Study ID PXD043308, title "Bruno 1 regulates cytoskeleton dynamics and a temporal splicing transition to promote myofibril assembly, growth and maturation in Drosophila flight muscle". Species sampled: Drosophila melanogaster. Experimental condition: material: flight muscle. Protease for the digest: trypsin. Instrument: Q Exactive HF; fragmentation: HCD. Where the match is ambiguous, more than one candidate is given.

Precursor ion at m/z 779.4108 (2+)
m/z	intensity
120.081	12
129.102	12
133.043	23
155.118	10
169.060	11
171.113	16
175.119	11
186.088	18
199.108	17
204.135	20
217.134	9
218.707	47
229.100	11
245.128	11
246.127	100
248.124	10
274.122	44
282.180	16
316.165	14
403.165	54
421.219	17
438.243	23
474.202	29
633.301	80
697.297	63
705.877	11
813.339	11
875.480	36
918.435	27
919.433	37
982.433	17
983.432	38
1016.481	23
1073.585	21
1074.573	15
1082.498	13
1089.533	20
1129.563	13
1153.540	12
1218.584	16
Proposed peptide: FPALLSHQESMIGK
Confidence in the match: probable, 90%
Monoisotopic mass: 1556.8021 Da | Share of listed intensity explained: 13% | Bond coverage: 6 of 13 | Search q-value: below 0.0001 | Source protein: Large ribosomal subunit protein uL1 (RpL10Ab, Q9VTP4) | Protein positions: 134-147 | Species: Drosophila melanogaster
Identified fragments: 120.081 (immonium F), 129.102 (y1-H2O), 204.135 (y2), 217.134 (a2), 245.128 (b2), 316.165 (b3), 705.877 (y13 2+), 1016.481 (y9), 1129.563 (y10)
Another precursor seems to contribute: C[Carbamidomethyl]LEAVGLDPDM[Oxidation]YR (2+), giving 175.119 (y1), 274.122 (b2), 403.165 (b3), 474.202 (b4), 697.297 (y5), 982.433 (y8)